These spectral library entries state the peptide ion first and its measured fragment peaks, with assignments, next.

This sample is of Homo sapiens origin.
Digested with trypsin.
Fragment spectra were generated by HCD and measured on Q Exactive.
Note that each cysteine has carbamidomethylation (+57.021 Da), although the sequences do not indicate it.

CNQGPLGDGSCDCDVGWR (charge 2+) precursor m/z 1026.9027
101.060/12
101.071/25 immonium Q
113.060/19
119.070/10
129.054/32
131.070/87
133.043/55 a1
147.101/12
149.080/82
155.081/9 int GP
167.092/10
175.118/46 y1
183.149/18
184.071/15
187.022/9
187.096/12
204.048/24
205.107/32
223.117/33
230.058/17
241.128/11
243.109/9 int NQ
257.069/9 b2-H2O
258.053/21 b2-NH3
266.111/16
275.080/66 b2
279.143/18
292.106/28
297.152/17
315.163/11
328.124/19
351.201/16
353.180/9
361.197/16 y2
369.086/7
371.190/12
383.191/12 int PLGD
386.112/34 b3-NH3
389.200/10
398.111/8
403.138/51 b3
418.218/85 y3
426.107/9
427.217/7
440.212/7 int PLGDG
443.136/25 b4-NH3
460.159/30 b4
517.287/59 y4
625.278/9
632.313/14 y5
653.270/13 b6-NH3
792.343/36 y6
797.323/8 y14²⁺
907.369/14 y7
1067.400/26 y8
1068.389/14
1154.426/16 y9
1211.453/100 y10
1326.482/37 y11
1383.499/88 y12
1496.577/8 y13
1593.630/42 y14
1650.657/50 y15
1762.693/8
Probability correct: 0.99

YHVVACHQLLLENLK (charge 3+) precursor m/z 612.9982
101.072/6 immonium Q
110.071/51 immonium H
129.102/12 y1-H2O
130.086/11 y1-NH3
133.043/4 immonium C(cam)
136.075/10 immonium Y
147.113/17 y1
166.061/19
171.149/7 int VV-CO
199.144/6 int VV
209.140/8 int HV-CO
227.175/4 int LL
228.113/10
237.135/8 int HV
260.196/8 y2
266.124/4 int HQ
273.134/25 a2
284.103/29
301.129/100 b2
338.670/4
357.171/8
374.239/12 y3
400.197/30 b3
416.697/10
420.203/5
434.198/4 b7²⁺
442.713/7
470.261/5 int LLEN
473.240/5
497.192/4 int ACHQ
498.229/12 b8²⁺
499.266/5 b4
503.281/11 y4
539.275/4
554.328/6 y9²⁺
554.761/10
555.270/3
558.639/6 y14³⁺
567.269/6
570.302/5 b5
583.347/4
584.289/4
596.262/7
611.312/8 b10²⁺
616.367/16 y5
634.342/5 y10²⁺
669.861/9 y11²⁺
695.327/10
709.344/4
719.398/12 y12²⁺
729.450/25 y6
730.331/8 b6
768.931/16 y13²⁺
808.410/7
822.432/4
842.532/27 y7
867.390/4 b7
921.495/8
953.564/9 y8-NH3
970.589/13 y8
1034.572/4
1107.662/7
1163.611/4
1338.721/6 y11
Probability correct: 0.99

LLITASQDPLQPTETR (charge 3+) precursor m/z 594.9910
101.071/9 immonium Q
129.102/2
131.070/4
133.086/2
145.096/2 int TA-CO
149.081/2
171.113/2
173.093/2 int TA
175.118/5 y1
183.149/7 int PL-CO
197.129/2 int IT-H2O
199.180/26 a2
211.144/5 int PL
213.086/2 int DP
215.139/3 int IT
216.098/3 int SQ
227.175/27 b2
228.175/3
244.093/4 int QD
259.141/2 y2-NH3
268.165/4 int ITA-H2O
276.166/17 y2
286.176/2 int ITA
302.158/8 y5²⁺
310.140/2
314.097/2
331.124/8 int SQD
339.203/10 int PLQ
340.260/4 b3
357.181/6 y6-H2O²⁺
370.172/2
381.249/4
399.260/4 int LITA
402.160/4 int ASQD
405.208/4 y3
423.295/2 b4-H2O
441.308/4 b4
454.229/2 int QDPL
470.264/2
471.255/2 y8²⁺
485.198/3
494.332/4 b5-H2O
503.209/7
506.257/9 y4
512.344/4 b5
541.268/2
559.285/2
585.302/5 y5-H2O
586.282/4 y5-NH3
598.285/4
603.309/100 y5
616.293/5
713.353/8 y6-H2O
714.343/13 y6-NH3
731.368/23 y6
824.458/3
825.443/2
826.434/2 y7-H2O
842.461/13 b8
844.454/4 y7
924.478/3 y8-NH3
939.512/2 b9
941.504/20 y8
1056.529/5 y9
Probability correct: 0.99